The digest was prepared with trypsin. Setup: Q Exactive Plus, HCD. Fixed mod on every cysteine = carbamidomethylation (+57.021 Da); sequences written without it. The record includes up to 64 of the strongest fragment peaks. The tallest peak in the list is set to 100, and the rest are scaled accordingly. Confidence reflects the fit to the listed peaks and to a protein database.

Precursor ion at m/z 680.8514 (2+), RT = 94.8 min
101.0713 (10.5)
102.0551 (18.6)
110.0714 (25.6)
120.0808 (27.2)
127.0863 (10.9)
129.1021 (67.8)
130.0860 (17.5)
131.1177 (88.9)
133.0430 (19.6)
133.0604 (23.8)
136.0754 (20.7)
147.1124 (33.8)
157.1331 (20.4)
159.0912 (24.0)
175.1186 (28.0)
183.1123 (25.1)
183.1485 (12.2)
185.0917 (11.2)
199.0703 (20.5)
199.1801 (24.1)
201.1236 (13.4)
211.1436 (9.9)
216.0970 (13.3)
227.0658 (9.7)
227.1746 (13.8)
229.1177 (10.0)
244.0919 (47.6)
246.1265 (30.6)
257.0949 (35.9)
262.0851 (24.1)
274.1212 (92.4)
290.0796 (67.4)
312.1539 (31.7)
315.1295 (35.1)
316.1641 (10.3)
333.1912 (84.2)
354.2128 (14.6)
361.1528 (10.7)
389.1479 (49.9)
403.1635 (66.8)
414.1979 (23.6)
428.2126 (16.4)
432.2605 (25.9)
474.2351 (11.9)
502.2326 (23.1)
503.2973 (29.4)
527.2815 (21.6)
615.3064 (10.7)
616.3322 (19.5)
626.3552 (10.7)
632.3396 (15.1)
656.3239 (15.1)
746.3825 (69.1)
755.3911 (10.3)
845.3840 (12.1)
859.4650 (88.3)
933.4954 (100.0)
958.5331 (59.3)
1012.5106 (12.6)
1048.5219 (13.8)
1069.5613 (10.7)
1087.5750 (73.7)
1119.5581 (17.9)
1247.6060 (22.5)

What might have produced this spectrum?
ICEVINEAVWK - 99%

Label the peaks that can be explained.
102.0551: Imm-E; 129.1021: y1-H2O; 130.0860: y1-NH3; 133.0430: Imm-C(cam); 147.1124: y1; 159.0912: Imm-W; 201.1236: internal-EV-CO; 229.1177: internal-EV; 246.1265: a2; 262.0851: internal-CE-CO; 274.1212: b2; 290.0796: internal-CE; 316.1641: y2-NH3; 333.1912: y2; 389.1479: internal-CEV; 403.1635: b3; 414.1979: internal-NEAV; 428.2126: internal-INEA; 432.2605: y3; 474.2351: a4; 502.2326: b4; 503.2973: y4; 632.3396: y5; 746.3825: y6; 859.4650: y7; 958.5331: y8; 1069.5613: y9-H2O; 1087.5750: y9; 1247.6060: y10
Likely also present: DQADPQCLFLR (2+, m/z 681.83): 175.1186: y1; 244.0919: b2; 315.1295: b3; 933.4954: y7; 1048.5219: y8; 1119.5581: y9